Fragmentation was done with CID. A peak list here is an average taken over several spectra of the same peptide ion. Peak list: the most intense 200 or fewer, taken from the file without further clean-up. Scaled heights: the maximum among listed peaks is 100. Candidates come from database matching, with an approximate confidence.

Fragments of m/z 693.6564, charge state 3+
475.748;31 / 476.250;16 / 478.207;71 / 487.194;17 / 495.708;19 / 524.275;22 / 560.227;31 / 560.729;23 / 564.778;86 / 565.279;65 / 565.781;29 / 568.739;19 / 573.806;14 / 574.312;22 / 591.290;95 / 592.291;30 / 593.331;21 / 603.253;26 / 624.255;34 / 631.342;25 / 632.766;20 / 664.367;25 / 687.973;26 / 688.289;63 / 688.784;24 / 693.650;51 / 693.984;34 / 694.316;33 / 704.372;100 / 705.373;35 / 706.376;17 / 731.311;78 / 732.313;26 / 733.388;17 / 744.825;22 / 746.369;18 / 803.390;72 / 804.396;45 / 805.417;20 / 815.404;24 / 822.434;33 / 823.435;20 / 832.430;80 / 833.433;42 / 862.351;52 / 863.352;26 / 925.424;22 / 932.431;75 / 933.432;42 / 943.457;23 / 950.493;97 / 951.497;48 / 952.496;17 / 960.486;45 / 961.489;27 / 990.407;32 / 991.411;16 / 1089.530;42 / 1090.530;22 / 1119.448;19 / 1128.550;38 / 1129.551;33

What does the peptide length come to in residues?
The peptide is 17 residues long.

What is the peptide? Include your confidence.
TEKEDQMQEQQLLSDEK
Assignment confidence: 99%

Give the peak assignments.
  478.207 y4
  591.290 y5
  704.372 y6
  832.430 y7
  960.486 y8
  1089.530 y9
  603.253 b5
  731.311 b6
  862.351 b7
  990.407 b8
  495.708 b8++
  1119.448 b9
  560.227 b9++
  624.255 b10++
  688.289 b11++
  744.825 b12++
  815.404 y7-NH3
  943.457 y8-NH3
  487.194 b8-NH3++
  687.973 parent-NH3+++
  693.650 parent+++
  560.729 b9++ isotope
  592.291 y5 isotope
  688.784 b11++ isotope
  693.984 parent+++ isotope
  694.316 parent+++ 2nd isotope
  705.373 y6 isotope
  706.376 y6 2nd isotope
  732.313 b6 isotope
  833.433 y7 isotope
  863.352 b7 isotope
  961.489 y8 isotope
  991.411 b8 isotope
  1090.530 y9 isotope

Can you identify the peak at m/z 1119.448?
The ion observed at m/z 1119.448 is b9. It represents the first 9 residues (TEKEDQMQE), charge 1+.

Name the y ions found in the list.
y4, y5, y6, y7, y8 and y9.